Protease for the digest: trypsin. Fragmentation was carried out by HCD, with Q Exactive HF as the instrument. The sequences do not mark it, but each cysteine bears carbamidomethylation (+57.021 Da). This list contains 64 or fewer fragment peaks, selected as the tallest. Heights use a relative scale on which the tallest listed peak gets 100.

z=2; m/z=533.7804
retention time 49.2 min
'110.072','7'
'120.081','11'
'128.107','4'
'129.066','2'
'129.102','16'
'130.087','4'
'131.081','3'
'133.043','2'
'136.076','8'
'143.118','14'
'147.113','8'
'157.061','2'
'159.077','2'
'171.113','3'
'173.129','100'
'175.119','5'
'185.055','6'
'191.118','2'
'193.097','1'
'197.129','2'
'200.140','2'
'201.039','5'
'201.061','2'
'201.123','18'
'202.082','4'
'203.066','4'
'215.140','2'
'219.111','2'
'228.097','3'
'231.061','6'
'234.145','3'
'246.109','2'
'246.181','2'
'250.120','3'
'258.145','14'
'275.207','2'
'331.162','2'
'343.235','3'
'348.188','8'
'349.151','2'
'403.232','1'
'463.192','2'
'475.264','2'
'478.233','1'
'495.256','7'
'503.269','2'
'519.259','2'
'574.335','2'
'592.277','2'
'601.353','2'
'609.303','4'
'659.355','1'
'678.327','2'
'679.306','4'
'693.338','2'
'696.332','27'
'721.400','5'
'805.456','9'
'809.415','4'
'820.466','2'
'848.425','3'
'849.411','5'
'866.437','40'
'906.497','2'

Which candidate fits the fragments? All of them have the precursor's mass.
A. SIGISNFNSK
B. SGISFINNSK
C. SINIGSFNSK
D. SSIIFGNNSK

(A)

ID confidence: almost certain, 99%
Annotated peaks: 147.113 [y1+], 234.145 [y2+], 348.188 [y3+], 495.256 [y4+], 609.303 [y5+], 696.332 [y6+], 809.415 [y7+], 866.437 [y8+], 201.123 [b2+], 258.145 [b3+], 129.102 [y1-H2O+], 130.087 [y1-NH3+], 331.162 [y3-NH3+], 478.233 [y4-NH3+], 592.277 [y5-NH3+], 678.327 [y6-H2O+], 679.306 [y6-NH3+], 848.425 [y8-H2O+], 849.411 [y8-NH3+], 173.129 [a2+], 143.118 [internal-IG-CO], 171.113 [internal-IG], 202.082 [internal-SN], 349.151 [internal-SNF], 463.192 [internal-SNFN], 120.081 [immonium F]